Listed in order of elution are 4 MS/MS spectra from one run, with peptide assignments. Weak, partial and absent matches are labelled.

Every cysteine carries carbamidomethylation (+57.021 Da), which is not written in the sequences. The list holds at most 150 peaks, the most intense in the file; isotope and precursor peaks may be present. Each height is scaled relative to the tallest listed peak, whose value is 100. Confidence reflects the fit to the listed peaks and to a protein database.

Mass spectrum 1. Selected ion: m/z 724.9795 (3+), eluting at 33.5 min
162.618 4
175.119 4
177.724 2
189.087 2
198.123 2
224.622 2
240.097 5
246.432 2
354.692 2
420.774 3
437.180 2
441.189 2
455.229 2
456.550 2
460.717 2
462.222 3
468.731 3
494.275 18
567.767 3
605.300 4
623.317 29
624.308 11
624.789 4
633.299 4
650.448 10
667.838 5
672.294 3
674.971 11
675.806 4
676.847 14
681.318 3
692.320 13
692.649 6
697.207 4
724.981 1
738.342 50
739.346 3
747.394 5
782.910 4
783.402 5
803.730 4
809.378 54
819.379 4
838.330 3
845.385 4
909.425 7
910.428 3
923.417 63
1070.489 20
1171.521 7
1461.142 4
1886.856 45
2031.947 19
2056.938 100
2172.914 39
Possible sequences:
#1 STS[+79.9663]KTKECTFNADEGYVR (moderate)
#2 S[+79.9663]TSKTKECTFNADEGYVR (very weak)
Too few site-determining ions to place the modification firmly.
Peak assignments for the leading candidate:
| m/z | ion |
|---|---|
| 175.119 | y1 |
| 189.087 | b2 |
| 462.222 | y8^2+ |
| 494.275 | y4 |
| 605.300 | y5-18 |
| 623.317 | y5 |
| 692.320 | parent-98^3+ |
| 692.649 | parent-98^3+ iso1 |
| 724.981 | parent^3+ |
| 738.342 | y6 |
| 739.346 | y6 iso1 |
| 809.378 | y7 |
| 845.385 | y14^2+ |
| 909.425 | y15^2+ |
| 923.417 | y8 |
| 1070.489 | y9 |
| 1171.521 | y10 |
| 1886.856 | y16-98 |
| 2172.914 | parent |

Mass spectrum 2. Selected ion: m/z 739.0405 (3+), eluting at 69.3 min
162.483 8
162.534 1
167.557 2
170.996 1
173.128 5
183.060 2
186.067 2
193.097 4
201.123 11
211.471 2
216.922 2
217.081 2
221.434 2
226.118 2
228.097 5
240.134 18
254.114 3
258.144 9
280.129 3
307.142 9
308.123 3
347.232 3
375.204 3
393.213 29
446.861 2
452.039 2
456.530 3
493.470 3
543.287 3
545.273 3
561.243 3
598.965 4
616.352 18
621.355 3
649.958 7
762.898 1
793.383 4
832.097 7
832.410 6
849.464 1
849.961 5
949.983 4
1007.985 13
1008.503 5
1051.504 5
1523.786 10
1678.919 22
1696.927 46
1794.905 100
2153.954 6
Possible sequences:
#1 LSGYPSSPSS[+79.9663]PKKEVLMSIK (moderate)
#2 LSGYPSSPSSPKKEVLMS[+79.9663]IK (very weak)
Too few site-determining ions to place the modification firmly.
Peak assignments for the leading candidate:
| m/z | ion |
|---|---|
| 173.128 | a2 |
| 201.123 | b2 |
| 240.134 | b3-18 |
| 258.144 | b3 |
| 308.123 | int. SGY |
| 347.232 | y3 |
| 1007.985 | y18^2+ |
| 1051.504 | y19^2+ |
| 1523.786 | y13 |
| 1696.927 | y16-98 |
| 1794.905 | y16 |

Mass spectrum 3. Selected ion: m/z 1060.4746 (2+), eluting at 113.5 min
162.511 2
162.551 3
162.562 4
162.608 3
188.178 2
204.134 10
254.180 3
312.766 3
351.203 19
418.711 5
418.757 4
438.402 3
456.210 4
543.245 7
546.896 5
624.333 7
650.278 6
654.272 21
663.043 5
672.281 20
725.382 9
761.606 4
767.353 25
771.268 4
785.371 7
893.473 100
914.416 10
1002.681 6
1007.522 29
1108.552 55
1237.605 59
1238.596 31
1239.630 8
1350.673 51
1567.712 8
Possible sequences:
#1 GTLS[+79.9663]DSEIETNPATSSVFGK (moderate)
#2 GT[+79.9663]LSDSEIETNPATSSVFGK (very weak)
#3 GTLSDS[+79.9663]EIETNPATSSVFGK (very weak)
Too few site-determining ions to place the modification firmly.
Peak assignments for the leading candidate:
| m/z | ion |
|---|---|
| 204.134 | y2 |
| 351.203 | y3 |
| 456.210 | b5-98 |
| 543.245 | b6-98 |
| 624.333 | y6 |
| 672.281 | b7-98 |
| 725.382 | y7 |
| 785.371 | b8-98 |
| 893.473 | y9 |
| 914.416 | b9-98 |
| 1007.522 | y10 |
| 1237.605 | y12 |

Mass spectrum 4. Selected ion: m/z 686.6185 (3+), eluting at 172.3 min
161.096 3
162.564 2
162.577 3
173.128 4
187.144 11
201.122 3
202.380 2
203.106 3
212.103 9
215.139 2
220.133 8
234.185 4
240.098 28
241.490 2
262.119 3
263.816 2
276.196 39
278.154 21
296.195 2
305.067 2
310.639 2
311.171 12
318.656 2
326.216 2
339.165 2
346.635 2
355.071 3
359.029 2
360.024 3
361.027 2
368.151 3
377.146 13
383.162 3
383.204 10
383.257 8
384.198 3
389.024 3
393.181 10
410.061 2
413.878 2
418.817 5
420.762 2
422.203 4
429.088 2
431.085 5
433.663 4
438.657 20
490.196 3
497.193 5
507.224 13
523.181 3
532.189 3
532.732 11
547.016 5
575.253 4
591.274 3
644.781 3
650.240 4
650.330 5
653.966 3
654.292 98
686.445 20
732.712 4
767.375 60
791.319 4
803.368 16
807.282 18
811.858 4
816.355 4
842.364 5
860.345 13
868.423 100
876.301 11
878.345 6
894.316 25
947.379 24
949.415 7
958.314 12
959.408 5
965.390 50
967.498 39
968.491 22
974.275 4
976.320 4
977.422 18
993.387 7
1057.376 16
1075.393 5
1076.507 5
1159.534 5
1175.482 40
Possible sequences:
#1 AS[+79.9663]GVT[+79.9663]VDDSVVTIFNDMK (moderate)
#2 ASGVT[+79.9663]VDDS[+79.9663]VVTIFNDMK (very weak)
Too few site-determining ions to place the modification firmly.
Peak assignments for the leading candidate:
| m/z | ion |
|---|---|
| 173.128 | int. VT-28 |
| 187.144 | int. TI-28 |
| 201.122 | int. VT |
| 215.139 | int. TI |
| 262.119 | int. FN |
| 278.154 | y2 |
| 377.146 | int. FND |
| 393.181 | y3 |
| 490.196 | y4-17 |
| 507.224 | y4 |
| 653.966 | parent-98^3+ |
| 654.292 | y5 |
| 767.375 | y6 |
| 868.423 | y7 |
| 967.498 | y8 |
| 993.387 | b10-98 |

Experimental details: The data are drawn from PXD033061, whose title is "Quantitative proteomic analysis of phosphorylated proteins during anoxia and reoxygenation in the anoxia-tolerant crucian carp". Species sampled: Carassius carassius. Sample conditions: material: brain; extract: phosphopeptides (TiO2 enrichment). The proteins underwent trypsin digestion. Mass spectrometer used: Q Exactive.